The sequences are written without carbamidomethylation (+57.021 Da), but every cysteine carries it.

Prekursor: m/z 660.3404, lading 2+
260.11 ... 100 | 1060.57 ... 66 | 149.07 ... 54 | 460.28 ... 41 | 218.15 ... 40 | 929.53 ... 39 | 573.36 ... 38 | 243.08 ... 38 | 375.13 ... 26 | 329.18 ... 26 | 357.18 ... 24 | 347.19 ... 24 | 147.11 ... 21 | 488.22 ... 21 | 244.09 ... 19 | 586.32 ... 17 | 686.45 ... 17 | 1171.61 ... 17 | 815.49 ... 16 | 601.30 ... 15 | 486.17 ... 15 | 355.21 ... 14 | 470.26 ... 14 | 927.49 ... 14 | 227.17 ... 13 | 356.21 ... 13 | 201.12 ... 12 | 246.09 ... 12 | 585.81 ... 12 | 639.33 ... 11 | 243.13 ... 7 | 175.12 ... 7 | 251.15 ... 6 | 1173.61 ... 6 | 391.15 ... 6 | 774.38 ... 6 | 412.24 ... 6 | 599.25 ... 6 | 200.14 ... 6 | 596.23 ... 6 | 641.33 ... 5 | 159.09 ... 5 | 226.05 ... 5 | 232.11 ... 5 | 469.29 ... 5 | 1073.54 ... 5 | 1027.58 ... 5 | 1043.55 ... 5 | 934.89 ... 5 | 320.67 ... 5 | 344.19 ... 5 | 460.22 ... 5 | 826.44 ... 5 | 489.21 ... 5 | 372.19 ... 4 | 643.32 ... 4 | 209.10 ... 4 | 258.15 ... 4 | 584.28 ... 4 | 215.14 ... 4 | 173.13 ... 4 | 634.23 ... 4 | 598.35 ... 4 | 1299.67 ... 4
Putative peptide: MQMNEIILEAK
P(correct): 99%
Precursor error: +2.8 ppm; Matched intensity: 69%; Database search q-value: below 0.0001; From protein: Oligopeptide ABC transporter, ATP-binding protein (appF, Q6ML32); Protein positions: 1-11
Identified fragments: 147.11 [y1 +K], 218.15 [y2 +A], 347.19 [y3 +E], 460.28 [y4 +L], 573.36 [y5 +I], 686.45 [y6 +I], 815.49 [y7 +E], 929.53 [y8 +N], 1060.57 [y9 +M], 260.11 [b2 +MQ], 391.15 [b3 +M], 634.23 [b5 +NE], 200.14 [y2-H2O], 201.12 [y2-NH3], 329.18 [y3-H2O], 1043.55 [y9-NH3], 1171.61 [y10-NH3], 585.81 [y10-H2O++], 243.08 [b2-NH3], 232.11 [a2], 215.14 [int(EI-CO)], 227.17 [int(II)], 243.13 [int(EI)], 244.09 [int(NE)], 246.09 [int(MN)], 356.21 [int(EII)], 357.18 [int(NEI)], 375.13 [int(MNE)], 470.26 [int(NEII)]

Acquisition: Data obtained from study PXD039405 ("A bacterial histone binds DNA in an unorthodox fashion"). The sample: organism: Bdellovibrio bacteriovorus; material: cells; extract: whole cell extract; method: Q Exactive, HCD, 120 min gradient. Proteins were proteolysed with trypsin. Peptide fragmentation: HCD.